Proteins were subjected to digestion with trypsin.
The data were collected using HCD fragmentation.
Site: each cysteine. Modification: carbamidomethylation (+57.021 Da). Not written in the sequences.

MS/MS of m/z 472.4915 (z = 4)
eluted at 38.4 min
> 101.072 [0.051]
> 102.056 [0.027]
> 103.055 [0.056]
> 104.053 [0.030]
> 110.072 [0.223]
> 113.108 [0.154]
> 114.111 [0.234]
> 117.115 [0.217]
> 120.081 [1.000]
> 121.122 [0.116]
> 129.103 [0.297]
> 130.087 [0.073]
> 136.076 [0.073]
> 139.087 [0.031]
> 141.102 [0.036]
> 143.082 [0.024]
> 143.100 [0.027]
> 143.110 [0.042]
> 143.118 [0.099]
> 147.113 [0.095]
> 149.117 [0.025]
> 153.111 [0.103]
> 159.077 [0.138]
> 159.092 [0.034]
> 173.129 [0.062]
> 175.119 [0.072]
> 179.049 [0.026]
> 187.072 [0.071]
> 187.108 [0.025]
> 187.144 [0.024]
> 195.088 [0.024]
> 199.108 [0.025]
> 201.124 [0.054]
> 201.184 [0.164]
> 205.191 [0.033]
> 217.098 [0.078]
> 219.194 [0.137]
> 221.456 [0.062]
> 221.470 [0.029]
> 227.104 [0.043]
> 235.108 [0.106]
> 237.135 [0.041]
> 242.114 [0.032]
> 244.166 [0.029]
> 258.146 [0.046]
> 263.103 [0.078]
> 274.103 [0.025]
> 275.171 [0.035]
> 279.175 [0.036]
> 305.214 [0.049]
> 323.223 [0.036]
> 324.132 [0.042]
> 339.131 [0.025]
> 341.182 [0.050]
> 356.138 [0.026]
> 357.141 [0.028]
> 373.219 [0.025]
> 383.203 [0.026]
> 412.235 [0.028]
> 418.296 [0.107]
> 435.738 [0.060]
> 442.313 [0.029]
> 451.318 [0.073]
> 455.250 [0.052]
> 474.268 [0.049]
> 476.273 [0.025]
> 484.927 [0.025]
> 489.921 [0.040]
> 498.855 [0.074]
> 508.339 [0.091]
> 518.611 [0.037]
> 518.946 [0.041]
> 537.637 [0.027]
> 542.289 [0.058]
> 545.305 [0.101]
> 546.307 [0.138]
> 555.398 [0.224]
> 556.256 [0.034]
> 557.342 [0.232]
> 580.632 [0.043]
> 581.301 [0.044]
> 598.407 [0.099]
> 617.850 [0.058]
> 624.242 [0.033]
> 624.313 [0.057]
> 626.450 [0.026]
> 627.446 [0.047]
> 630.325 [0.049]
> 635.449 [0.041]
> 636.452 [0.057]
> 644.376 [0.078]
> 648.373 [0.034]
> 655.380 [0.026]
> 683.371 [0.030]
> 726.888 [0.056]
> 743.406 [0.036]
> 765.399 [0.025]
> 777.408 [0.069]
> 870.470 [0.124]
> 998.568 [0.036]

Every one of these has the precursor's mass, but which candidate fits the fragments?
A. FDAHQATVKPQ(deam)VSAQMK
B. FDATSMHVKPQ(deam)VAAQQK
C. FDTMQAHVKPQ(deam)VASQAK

Option: B; peptide: FDATSMHVKPQ(deam)VAAQQK. The b and y ion matches total 6 for A, 18 for B and 4 for C.

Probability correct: 0.99
Interpreted peaks: y1 +K = 147.113, y2 +Q = 275.171, y4 +AQ = 474.268, y5 +A = 545.305, y6 +V = 644.376, y8 +PQ(deam) = 870.470, y8++ = 435.738, y9 +K = 998.568, y11++ +HV = 617.850, y11+++ = 412.235, y12++ +M = 683.371, y13++ +S = 726.888, y13+++ = 484.927, y14++ +T = 777.408, y14+++ = 518.611, y15+++ +A = 542.289, y16+++ +D = 580.632, b2 +FD = 263.103, y1-H2O = 129.103, y1-NH3 = 130.087, y2-NH3 = 258.146, a2 = 235.108, internal-SMH = 356.138, Imm-Q = 101.072, Imm-M = 104.053, Imm-H = 110.072, Imm-F = 120.081, y14+++ 13C = 518.946